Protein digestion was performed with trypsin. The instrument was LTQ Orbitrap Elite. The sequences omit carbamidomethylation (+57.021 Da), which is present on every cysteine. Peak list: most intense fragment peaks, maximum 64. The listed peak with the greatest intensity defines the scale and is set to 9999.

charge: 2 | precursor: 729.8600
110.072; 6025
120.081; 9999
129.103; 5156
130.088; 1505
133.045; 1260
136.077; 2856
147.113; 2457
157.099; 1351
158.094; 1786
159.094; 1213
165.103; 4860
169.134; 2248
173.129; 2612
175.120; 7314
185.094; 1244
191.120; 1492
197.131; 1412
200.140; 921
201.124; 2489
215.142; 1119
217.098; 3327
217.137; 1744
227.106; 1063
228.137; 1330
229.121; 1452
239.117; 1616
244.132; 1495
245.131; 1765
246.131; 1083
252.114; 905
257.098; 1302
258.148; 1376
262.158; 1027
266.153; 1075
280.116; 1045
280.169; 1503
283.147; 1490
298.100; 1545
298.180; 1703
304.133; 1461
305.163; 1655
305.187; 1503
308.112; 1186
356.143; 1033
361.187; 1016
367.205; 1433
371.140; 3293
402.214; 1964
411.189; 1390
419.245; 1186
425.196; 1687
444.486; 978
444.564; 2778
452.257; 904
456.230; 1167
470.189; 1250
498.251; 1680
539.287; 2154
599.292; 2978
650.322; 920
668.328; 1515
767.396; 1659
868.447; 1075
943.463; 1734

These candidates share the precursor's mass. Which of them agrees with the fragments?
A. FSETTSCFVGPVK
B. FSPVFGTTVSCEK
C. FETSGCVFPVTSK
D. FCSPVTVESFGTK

Option: D; peptide: FCSPVTVESFGTK.

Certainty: 0.99
Labelled peaks:
120.081 → immonium F
129.103 → y1-H2O+
130.088 → y1-NH3+
133.045 → immonium C(cam)
147.113 → y1+
280.116 → a2+
280.169 → int PVT-H2O
298.180 → int PVT
305.187 → y3+
308.112 → b2+
452.257 → y4+
539.287 → y5+
650.322 → y6-H2O+
668.328 → y6+
767.396 → y7+
868.447 → y8+